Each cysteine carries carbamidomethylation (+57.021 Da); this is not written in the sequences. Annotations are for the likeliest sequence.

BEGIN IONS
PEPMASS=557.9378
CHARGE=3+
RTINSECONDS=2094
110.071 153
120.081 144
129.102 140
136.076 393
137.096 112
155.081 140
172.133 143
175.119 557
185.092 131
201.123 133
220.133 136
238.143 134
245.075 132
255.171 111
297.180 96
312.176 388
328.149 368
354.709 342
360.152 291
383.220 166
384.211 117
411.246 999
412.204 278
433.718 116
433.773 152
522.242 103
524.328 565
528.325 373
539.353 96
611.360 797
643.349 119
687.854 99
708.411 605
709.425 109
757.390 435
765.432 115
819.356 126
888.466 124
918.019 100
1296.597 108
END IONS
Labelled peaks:
m/z 175.119: y1
m/z 312.176: y2
m/z 411.246: y3
m/z 524.328: y4
m/z 611.360: y5
m/z 708.411: y6
m/z 354.709: y6^2
m/z 765.432: y7
m/z 383.220: y7^2
m/z 297.180: y5-H2O^2
m/z 155.081: GP internal
m/z 185.092: PS internal
m/z 201.123: SI internal
m/z 245.075: DE internal
m/z 110.071: imm(H)
m/z 136.076: imm(Y)
Peptide call: (carb)-KQEYDEAGPSIVHR
Conf.: 99%
Runners-up: none
Modifications: carbamylation on the N-terminus | Elemental formula: C71H110N22O25 | Share of listed intensity explained: 59% | Bond coverage: 7 of 13 | Order not shown by the fragments: K1-A7

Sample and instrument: Taxon: Homo sapiens. Dissociation method: HCD.